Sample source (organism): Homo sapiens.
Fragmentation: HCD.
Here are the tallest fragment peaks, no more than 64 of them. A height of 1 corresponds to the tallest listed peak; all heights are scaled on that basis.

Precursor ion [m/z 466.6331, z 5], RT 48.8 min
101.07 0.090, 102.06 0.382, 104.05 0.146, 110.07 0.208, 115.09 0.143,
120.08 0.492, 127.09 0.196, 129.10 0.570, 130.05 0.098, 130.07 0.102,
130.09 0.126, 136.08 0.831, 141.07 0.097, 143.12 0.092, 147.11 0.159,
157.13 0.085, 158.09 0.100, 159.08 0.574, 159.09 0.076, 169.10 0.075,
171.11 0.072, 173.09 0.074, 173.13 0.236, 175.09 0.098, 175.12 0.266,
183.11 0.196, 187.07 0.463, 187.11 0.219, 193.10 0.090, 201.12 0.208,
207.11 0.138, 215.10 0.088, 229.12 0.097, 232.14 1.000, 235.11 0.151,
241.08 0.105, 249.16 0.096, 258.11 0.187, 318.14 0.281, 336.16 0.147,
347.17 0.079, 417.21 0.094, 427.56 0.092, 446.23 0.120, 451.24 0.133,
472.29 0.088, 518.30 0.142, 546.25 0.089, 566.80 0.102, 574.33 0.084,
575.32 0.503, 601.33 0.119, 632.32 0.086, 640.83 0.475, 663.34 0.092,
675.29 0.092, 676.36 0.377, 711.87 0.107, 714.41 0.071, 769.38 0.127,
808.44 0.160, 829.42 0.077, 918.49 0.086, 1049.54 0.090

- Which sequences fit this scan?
  YATVEEVDAAMNARPHKVDGR
Posterior probability: 0.99

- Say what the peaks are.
  102.06 immonium E
104.05 immonium M
110.07 immonium H
136.08 immonium Y
158.09 y1-NH3
159.08 int. DA-CO
173.09 int. AT
173.13 int. TV-CO
175.12 y1
183.11 int. TV-H2O
187.07 int. DA
201.12 int. TV
207.11 a2
229.12 int. VE
232.14 y2
235.11 b2
258.11 int. DAA
318.14 b3-H2O
336.16 b3
347.17 y3
417.21 b4-H2O
427.56 y11+++
446.23 y4
451.24 y12+++
518.30 y9++
546.25 b5-H2O
566.80 y10-NH3++
574.33 y5
575.32 y10++
640.83 y11++
675.29 b6-H2O
676.36 y12++
711.87 y13++
769.38 y14++
808.44 y7